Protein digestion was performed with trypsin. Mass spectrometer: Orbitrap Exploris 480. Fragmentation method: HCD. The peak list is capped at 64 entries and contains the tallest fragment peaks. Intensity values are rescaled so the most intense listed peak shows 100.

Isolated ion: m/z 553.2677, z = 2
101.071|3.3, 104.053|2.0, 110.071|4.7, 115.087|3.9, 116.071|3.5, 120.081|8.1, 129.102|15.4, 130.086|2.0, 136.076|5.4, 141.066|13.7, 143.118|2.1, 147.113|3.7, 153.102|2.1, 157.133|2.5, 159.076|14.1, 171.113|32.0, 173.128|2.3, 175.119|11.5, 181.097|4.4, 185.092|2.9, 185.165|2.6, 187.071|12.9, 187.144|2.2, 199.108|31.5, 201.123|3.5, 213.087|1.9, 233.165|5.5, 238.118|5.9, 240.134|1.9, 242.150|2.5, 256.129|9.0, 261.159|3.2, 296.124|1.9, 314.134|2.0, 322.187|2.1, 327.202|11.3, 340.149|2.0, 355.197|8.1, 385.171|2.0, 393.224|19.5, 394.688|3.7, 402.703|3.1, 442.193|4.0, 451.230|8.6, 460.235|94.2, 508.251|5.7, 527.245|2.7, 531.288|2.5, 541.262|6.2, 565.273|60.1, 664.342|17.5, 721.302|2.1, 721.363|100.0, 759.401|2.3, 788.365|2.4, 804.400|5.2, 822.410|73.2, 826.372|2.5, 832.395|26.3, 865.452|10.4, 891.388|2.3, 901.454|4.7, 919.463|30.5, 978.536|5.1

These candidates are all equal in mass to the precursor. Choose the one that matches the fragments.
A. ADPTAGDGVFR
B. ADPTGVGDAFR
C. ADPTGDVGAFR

B, that is, ADPTGVGDAFR.

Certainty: firm
Matched peaks: 721.363 (y7), 460.235 (y9^2), 822.410 (y8), 565.273 (y5), 171.113 (int. PT-CO), 199.108 (int. PT), 919.463 (y9), 393.224 (y3), 664.342 (y6), 159.076 (a2), 187.071 (b2), 175.119 (y1), 256.129 (a3), 451.230 (y9-H2O^2), 355.197 (int. PTGV), 120.081 (Imm-F), 541.262 (b6), 508.251 (y4), 804.400 (y8-H2O), 901.454 (y9-H2O), 181.097 (int. PT-H2O), 442.193 (b5), 402.703 (y8-H2O^2), 185.092 (int. DP-CO), 527.245 (int. PTGVGD), 322.187 (y2), 314.134 (int. DPT), 385.171 (b4), 213.087 (int. DP), 296.124 (int. DPT-H2O)